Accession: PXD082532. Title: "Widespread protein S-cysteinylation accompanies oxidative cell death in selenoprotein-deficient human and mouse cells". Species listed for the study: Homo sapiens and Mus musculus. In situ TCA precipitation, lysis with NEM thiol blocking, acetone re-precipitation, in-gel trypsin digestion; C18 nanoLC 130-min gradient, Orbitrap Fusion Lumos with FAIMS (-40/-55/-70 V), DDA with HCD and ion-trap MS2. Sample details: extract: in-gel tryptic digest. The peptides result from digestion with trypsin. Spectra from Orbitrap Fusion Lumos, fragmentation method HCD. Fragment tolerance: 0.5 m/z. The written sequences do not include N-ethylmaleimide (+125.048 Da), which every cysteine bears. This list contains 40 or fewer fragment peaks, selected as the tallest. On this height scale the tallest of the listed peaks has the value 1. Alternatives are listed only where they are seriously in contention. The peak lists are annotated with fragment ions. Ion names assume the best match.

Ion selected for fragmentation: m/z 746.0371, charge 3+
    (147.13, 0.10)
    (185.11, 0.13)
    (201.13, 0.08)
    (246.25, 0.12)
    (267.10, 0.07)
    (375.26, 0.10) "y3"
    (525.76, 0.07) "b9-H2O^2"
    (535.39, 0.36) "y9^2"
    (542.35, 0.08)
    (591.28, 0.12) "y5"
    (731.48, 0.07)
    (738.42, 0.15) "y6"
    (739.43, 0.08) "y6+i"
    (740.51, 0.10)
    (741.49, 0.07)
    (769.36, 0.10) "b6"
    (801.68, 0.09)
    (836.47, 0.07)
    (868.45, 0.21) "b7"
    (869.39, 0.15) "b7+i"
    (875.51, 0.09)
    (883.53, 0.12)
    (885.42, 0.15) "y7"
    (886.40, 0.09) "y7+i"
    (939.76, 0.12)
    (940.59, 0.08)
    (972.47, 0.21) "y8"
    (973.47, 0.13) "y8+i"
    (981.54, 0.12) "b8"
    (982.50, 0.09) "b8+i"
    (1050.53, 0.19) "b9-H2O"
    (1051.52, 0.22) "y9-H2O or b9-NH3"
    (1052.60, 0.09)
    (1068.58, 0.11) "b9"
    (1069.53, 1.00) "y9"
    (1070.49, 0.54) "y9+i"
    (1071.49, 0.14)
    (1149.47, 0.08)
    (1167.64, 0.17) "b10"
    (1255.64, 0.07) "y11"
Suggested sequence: KPVTDCVISVPSFFTDAER
Certainty: very strong, 99%
PTMs: only the fixed ones; Formula: C100H154N24O32S; Calculated mass: 2235.0882 Da; Error: +0.6 ppm; Backbone bonds with an ion: 10 of 18; Precursor neutral mass: 2235.089 Da